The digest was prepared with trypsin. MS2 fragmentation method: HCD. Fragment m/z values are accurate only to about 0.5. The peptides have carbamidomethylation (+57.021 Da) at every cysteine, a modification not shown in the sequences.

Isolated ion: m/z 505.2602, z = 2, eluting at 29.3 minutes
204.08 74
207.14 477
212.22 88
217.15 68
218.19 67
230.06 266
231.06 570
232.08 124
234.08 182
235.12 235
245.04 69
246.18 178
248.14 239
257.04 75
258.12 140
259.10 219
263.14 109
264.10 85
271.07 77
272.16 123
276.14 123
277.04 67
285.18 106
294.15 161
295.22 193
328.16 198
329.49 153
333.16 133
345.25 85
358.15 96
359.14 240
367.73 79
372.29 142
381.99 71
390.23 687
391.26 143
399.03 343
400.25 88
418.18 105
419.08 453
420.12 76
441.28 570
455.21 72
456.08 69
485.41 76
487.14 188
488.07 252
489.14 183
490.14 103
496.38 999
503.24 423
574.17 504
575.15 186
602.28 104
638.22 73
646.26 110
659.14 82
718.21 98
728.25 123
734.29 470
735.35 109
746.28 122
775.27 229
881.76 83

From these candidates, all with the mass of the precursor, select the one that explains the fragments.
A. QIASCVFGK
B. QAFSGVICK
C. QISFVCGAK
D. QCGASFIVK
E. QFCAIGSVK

Answer: E
Matched b and y ions stand at 5 for A, 3 for B, 6 for C, 5 for D and 10 for E.

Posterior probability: 0.99
Peak labels:
  246.18 y2+
  248.14 a2+
  258.12 b2-H2O+
  259.10 b2-NH3+
  276.14 b2+
  333.16 y3+
  367.73 y7++
  390.23 y4+
  391.26 y4+ isotope
  418.18 b3-H2O+
  419.08 b3-NH3+
  420.12 b3-NH3+ isotope
  441.28 y8++
  485.41 y5-H2O+
  496.38 parent-H2O++
  503.24 y5+
  574.17 y6+
  575.15 y6+ isotope
  602.28 b5-H2O+
  659.14 b6-H2O+
  734.29 y7+
  735.35 y7+ isotope
  746.28 b7-H2O+